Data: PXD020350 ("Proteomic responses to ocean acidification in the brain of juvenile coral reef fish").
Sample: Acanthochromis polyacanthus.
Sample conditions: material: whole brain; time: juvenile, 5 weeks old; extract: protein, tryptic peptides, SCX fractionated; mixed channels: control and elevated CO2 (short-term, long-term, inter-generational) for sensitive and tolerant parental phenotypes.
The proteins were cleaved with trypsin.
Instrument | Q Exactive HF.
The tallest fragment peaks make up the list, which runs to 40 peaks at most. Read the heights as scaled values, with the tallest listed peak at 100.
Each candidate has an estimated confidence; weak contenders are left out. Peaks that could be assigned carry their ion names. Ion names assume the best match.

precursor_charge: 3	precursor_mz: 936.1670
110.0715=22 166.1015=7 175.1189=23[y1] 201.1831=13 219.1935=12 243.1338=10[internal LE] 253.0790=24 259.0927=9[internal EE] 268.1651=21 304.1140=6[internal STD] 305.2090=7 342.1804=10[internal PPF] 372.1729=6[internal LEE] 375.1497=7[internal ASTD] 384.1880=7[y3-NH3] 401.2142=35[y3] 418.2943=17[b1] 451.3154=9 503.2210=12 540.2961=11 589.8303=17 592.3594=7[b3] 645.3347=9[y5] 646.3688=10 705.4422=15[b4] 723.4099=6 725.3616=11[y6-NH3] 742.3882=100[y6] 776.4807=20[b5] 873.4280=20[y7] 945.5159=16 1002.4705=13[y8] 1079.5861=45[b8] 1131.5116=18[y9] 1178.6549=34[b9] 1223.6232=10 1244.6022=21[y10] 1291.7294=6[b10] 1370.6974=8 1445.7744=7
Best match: (+304.21)-LSSIASTDVLATVLEEMPPFPER 99%
Formula: C118[13C]7H204N29[15N]O40S | Calculated monoisotopic mass: 2805.4777 Da | Precursor mass error: +0.5 ppm | From protein: AP-2 complex subunit alpha (A0A3Q1FPB4) | Location: 586-608 | Observed mass: 2805.479 Da